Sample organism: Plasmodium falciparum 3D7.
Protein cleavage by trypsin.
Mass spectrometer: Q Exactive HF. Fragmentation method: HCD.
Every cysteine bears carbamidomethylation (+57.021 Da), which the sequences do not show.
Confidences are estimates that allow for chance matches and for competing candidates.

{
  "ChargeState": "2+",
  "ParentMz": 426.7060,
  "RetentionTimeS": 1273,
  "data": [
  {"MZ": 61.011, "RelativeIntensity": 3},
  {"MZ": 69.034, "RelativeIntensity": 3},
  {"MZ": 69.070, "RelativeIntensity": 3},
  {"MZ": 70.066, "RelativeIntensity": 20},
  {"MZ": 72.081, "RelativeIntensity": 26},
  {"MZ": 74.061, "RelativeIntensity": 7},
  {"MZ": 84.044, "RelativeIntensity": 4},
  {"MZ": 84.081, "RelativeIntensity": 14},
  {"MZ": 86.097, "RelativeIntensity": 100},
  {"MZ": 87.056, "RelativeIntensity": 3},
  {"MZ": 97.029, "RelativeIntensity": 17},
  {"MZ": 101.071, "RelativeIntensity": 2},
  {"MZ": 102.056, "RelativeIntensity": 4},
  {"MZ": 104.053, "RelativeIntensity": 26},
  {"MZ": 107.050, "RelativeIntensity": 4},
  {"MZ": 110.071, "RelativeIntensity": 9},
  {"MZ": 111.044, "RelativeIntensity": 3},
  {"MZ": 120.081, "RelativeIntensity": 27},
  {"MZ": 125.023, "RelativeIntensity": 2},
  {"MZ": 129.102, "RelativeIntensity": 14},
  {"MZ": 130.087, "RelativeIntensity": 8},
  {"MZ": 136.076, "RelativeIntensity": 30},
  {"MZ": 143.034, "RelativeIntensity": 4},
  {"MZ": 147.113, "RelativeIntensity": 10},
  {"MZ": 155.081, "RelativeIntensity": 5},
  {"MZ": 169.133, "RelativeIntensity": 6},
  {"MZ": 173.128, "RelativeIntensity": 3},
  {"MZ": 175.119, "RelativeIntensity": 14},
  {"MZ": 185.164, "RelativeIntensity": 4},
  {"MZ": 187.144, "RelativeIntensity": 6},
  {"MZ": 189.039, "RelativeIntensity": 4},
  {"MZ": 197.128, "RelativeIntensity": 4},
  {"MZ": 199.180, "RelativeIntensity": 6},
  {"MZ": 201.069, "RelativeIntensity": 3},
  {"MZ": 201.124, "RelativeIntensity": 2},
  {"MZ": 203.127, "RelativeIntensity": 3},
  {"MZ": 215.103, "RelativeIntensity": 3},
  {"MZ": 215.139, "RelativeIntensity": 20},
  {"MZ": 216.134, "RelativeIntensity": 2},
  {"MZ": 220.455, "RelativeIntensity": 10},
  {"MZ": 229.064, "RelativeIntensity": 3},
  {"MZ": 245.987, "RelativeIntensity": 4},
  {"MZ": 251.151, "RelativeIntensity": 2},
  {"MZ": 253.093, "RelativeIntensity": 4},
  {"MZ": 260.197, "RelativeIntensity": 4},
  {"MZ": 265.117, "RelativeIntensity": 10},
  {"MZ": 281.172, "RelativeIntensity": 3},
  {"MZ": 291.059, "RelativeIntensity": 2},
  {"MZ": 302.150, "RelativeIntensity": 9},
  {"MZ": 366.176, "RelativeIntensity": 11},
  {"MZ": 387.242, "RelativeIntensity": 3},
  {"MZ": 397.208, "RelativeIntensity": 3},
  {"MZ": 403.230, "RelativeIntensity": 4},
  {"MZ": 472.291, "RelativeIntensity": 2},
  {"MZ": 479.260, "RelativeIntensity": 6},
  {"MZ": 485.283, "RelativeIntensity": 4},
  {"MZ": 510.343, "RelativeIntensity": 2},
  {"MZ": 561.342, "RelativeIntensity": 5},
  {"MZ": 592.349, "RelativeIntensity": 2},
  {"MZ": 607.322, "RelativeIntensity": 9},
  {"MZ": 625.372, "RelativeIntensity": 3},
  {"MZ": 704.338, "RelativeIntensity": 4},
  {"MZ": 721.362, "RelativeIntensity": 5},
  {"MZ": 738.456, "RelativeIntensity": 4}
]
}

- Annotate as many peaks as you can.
  86.097 -> imm(L/I), 87.056 -> imm(N), 104.053 -> imm(M), 120.081 -> imm(F), 175.119 -> y1, 229.064 -> b2-NH3, 403.230 -> y3, 607.322 -> y5, 704.338 -> y6-NH3, 721.362 -> y6

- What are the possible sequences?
  MNGFLDR 0.95

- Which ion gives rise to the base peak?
  Ion: imm(L/I). m/z: 86.097. Corresponds to the immonium ion of leucine or isoleucine.

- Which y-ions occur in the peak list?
  y1, y3, y5 and y6.

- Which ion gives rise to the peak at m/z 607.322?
  m/z 607.322: y5, the last 5 residues (GFLDR), charge 1+.

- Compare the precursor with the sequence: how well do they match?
  From the calculated m/z, 426.7053, an error of +1.7 ppm follows.